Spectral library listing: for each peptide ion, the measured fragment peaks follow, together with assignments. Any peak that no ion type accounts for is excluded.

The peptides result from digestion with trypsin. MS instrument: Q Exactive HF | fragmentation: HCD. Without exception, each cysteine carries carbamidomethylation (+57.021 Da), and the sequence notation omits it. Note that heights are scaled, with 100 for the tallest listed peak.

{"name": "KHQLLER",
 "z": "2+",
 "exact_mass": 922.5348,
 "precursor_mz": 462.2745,
 "masses": [84.045,84.081,86.097,101.072,101.108,102.055,110.072,112.087,158.092,175.119,249.134,304.162,398.226,417.245,530.330,640.376,641.363,658.389,795.441],
 "heights": [8,90,30,4,5,5,100,5,6,32,5,3,15,7,23,7,9,40,15],
 "assignment": ["immonium E-H2O","immonium K-NH3","immonium L/I","immonium Q","a_1","immonium E","immonium H","immonium R-NH3","y_1-NH3","y_1","b_2-NH3","y_2","y_6++","y_3","y_4","y_5-H2O","y_5-NH3","y_5","y_6"]}
Confidence in the match: near certain, 99%

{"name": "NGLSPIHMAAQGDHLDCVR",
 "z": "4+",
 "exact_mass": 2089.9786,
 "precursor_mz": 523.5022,
 "masses": [144.077,157.097,171.113,172.072,175.092,175.119,183.113,185.092,201.123,203.084,223.155,251.150,268.129,269.106,280.167,285.155,298.176,340.142,348.204,400.199,411.182,434.217,503.894,541.740,549.241,585.773,621.289,662.329,686.807,755.340,799.387,914.416,971.434,1099.494,1170.530,1241.573,1372.605],
 "heights": [29,31,22,43,13,50,13,28,20,18,14,29,25,53,15,15,19,13,24,39,12,85,34,37,83,18,40,100,31,23,83,12,56,16,23,35,18],
 "assignment": ["a_2","int(SP-CO)","int(GL)","b_2","int(MA-CO)","y_1","int(LS-H2O)","int(SP)","int(LS)","int(MA)","int(IH-CO)","int(IH)","b_3-NH3","int(HM)","int(LSP-H2O)","b_3","int(LSP)","int(HMA)","int(PIH)","y_6++","int(HMAA)","y_3","y_13+++","y_9-NH3++","y_4","y_10++","y_11++","y_5","y_12++","y_13++","y_6","y_7","y_8","y_9","y_10","y_11","y_12"]}
Confidence in the match: near certain, 99%